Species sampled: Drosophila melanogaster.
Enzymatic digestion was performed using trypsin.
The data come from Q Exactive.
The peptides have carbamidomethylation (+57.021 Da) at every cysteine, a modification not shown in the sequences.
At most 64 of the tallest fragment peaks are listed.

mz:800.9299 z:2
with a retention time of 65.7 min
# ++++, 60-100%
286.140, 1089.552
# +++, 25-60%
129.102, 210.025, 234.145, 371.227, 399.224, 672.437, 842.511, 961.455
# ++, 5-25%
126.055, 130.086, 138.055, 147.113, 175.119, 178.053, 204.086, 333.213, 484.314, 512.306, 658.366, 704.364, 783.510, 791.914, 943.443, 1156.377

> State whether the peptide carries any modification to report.
No.

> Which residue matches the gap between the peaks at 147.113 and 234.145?
Subtraction gives 87.032, which matches the residue mass of serine (S) (87.032).

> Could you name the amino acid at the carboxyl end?
Lysine (K)

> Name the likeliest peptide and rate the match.
IGDLIKEQNEQVSK, confident

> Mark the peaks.
y1+ at 147.113 | y2+ at 234.145 | y3+ at 333.213 | y6+ at 704.364 | y8+ at 961.455 | y9+ at 1089.552 | y11++ at 658.366 | b3+ at 286.140 | b4+ at 399.224 | b5+ at 512.306 | y1-H2O+ at 129.102 | y1-NH3+ at 130.086 | y8-H2O+ at 943.443 | a4+ at 371.227 | a5+ at 484.314

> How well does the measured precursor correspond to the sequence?
The theoretical m/z is 800.9307, which gives an error of -1.0 ppm.

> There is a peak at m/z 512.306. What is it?
The m/z 512.306 peak is b5+, meaning the first 5 residues (IGDLI), charge 1+.

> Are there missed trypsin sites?
1 missed, following K6.

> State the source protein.
Tiggrin (Tig, Q9VMD9), residues 547 to 560.